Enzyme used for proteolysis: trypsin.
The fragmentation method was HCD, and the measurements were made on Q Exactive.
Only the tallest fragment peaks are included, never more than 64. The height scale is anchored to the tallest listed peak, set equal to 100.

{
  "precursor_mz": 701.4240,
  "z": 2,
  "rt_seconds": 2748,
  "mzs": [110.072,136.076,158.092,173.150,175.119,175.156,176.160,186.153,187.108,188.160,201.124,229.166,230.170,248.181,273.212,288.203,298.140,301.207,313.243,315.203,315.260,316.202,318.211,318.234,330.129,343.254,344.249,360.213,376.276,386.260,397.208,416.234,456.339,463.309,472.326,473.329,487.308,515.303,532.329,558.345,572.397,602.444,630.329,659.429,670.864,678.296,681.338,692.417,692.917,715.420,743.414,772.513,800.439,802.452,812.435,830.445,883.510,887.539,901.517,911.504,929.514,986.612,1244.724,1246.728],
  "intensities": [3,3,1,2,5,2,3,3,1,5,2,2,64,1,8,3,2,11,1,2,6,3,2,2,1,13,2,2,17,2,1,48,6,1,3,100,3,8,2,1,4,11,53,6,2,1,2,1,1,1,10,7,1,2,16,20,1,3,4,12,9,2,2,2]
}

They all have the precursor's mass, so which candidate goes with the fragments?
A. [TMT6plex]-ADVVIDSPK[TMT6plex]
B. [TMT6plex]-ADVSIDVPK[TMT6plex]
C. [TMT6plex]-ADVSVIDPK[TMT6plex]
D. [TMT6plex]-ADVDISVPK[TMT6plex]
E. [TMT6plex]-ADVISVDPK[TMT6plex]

[TMT6plex]-ADVDISVPK[TMT6plex], candidate D.

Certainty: 99%
Fragment ions:
376.28: y1+
473.33: y2+
572.40: y3+
659.43: y4+
772.51: y5+
887.54: y6+
986.61: y7+
301.21: b1+
416.23: b2+
515.30: b3+
630.33: b4+
743.41: b5+
830.45: b6+
929.51: b7+
812.44: b6-H2O+
911.50: b7-H2O+
273.21: a1+
487.31: a3+
715.42: a5+
802.45: a6+
901.52: a7+
692.42: parent-H2O++
187.11: internal SV
201.12: internal IS
330.13: internal DVD
230.17: whole tag
692.92: parent-H2O++ M+1